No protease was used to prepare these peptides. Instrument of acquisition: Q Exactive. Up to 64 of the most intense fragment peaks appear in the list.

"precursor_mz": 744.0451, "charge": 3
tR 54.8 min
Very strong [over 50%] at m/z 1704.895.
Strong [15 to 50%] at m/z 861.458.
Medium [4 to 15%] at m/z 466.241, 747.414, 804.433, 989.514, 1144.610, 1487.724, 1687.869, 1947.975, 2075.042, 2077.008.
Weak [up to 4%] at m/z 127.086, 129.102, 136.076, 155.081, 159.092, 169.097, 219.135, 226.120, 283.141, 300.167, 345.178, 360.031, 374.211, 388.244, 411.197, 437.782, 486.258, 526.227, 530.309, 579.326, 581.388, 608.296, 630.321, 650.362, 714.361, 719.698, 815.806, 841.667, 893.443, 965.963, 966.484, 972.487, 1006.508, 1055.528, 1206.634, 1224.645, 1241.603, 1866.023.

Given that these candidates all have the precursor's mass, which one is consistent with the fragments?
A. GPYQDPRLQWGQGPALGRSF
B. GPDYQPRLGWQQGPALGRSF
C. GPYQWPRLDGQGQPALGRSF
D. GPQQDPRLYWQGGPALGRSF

Which one? D, GPQQDPRLYWQGGPALGRSF. How many b and y ions does each candidate match? 10 for A, 8 for B, 7 for C and 16 for D.

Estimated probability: 99%
Matched peaks: 466.241 -> y_4, 579.326 -> y_5, 650.362 -> y_6, 747.414 -> y_7, 374.211 -> y_7++, 804.433 -> y_8, 861.458 -> y_9, 989.514 -> y_10, 1704.895 -> y_15, 1947.975 -> y_17, 155.081 -> b_2, 283.141 -> b_3, 411.197 -> b_4, 526.227 -> b_5, 1055.528 -> b_9, 1241.603 -> b_10, 972.487 -> y_10-NH3, 486.258 -> y_10-H2O++, 1687.869 -> y_15-NH3, 127.086 -> a_2, 169.097 -> int(PA), 226.120 -> int(PQ), 530.309 -> int(PRLY), 136.076 -> immonium Y, 159.092 -> immonium W